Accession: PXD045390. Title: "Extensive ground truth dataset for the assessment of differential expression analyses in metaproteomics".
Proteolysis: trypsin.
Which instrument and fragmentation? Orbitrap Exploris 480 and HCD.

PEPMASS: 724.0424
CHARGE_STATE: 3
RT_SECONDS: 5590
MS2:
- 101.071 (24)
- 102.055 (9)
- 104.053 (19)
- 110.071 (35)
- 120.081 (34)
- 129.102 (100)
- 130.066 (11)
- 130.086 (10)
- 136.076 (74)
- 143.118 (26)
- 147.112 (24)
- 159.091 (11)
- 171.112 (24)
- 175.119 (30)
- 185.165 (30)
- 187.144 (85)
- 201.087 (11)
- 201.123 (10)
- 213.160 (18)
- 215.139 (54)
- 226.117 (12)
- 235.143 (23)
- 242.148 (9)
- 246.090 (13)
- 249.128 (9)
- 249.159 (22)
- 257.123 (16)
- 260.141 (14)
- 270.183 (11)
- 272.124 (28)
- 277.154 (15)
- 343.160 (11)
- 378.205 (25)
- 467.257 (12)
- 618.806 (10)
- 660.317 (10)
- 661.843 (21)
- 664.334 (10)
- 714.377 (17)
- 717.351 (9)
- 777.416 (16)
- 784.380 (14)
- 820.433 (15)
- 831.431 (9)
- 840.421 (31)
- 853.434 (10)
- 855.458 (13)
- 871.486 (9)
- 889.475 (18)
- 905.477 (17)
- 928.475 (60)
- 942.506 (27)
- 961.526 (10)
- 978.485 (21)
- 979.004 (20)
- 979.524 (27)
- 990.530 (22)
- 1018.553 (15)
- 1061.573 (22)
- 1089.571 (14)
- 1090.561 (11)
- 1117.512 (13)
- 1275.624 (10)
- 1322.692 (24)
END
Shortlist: {"TLYILDEPTTGLHFHDVAK": "90%"}
Modifications: none | Theoretical neutral mass: 2169.1106 Da | Cleavages seen: 6 of 18 | Order taken from the database: T1-L2, L5-E7, P8-L12, H13-A18
Matched peaks:
102.06	immonium E
110.07	immonium H
120.08	immonium F
129.10	y1-H2O
130.09	y1-NH3
136.08	immonium Y
147.11	y1
187.14	a2
201.12	y2-NH3
215.14	b2
378.21	b3
661.84	y12^2
717.35	y13-H2O^2
831.43	y15-H2O^2
840.42	y15^2
853.43	y7
978.49	y17^2
1322.69	y12